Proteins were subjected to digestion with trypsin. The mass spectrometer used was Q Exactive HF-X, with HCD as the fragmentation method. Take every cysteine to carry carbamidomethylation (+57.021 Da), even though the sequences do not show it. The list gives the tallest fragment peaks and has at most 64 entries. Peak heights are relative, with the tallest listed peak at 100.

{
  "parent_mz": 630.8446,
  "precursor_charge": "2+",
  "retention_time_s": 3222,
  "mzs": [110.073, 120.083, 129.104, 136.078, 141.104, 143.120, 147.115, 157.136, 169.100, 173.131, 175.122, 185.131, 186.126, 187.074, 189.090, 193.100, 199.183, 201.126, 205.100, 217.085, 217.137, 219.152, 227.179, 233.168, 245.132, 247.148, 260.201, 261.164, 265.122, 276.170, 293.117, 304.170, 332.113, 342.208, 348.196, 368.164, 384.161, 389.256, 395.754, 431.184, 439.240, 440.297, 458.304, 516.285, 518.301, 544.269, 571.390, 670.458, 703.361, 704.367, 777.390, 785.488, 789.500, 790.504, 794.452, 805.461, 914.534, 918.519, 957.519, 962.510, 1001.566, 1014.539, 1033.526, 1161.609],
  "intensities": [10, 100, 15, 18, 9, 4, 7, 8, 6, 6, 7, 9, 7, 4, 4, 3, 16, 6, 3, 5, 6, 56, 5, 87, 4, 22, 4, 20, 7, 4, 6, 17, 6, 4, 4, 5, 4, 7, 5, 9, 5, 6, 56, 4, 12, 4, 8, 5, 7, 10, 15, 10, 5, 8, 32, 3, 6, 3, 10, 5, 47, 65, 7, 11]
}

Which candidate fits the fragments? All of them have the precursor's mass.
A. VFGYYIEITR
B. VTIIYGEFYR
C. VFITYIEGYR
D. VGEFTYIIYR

Best fit: A
Count of matched b and y ions: 10 for A, 3 for B, 4 for C and 2 for D.

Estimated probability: 0.99
What each peak is:
y1 175.12
y2 276.17
y3 389.26
y4 518.30
y6 794.45
y7 957.52
y8 1014.54
y9 1161.61
b2 247.15
b3 304.17
a2 219.15
internal FG 205.10
internal FGY 368.16
internal GYY 384.16
F immonium 120.08
Y immonium 136.08